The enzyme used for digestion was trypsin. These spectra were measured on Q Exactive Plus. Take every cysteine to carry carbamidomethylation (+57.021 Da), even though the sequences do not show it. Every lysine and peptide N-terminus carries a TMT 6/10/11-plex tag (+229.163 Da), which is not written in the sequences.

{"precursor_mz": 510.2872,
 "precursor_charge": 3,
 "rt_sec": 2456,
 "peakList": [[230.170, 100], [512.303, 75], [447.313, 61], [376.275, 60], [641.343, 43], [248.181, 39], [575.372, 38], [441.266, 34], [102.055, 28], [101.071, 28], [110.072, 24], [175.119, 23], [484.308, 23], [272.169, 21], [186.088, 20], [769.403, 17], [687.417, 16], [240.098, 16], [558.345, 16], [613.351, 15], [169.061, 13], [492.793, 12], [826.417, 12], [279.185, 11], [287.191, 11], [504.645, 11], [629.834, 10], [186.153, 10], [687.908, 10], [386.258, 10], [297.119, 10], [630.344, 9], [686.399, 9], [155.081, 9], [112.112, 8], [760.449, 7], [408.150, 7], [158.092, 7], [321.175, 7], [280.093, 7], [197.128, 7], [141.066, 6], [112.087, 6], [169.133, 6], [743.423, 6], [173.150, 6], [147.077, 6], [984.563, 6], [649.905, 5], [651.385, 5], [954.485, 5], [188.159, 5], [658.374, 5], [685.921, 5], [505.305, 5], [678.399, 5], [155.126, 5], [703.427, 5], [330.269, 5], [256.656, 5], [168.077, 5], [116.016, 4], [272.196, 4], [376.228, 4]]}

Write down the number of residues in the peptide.
11 residues in total.

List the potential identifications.
GPGAEQGQQAK, probability 99%

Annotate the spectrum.
mz,ion
101.071,imm Q
102.055,imm E
230.170,cleaved tag
287.191,b_1
376.275,y_1
441.266,b_3
447.313,y_2
484.308,a_4
512.303,b_4
558.345,y_3-NH3
575.372,y_3
613.351,a_5
641.343,b_5
686.399,y_4-NH3
703.427,y_4
743.423,y_5-NH3
760.449,y_5
769.403,b_6
826.417,b_7
954.485,b_8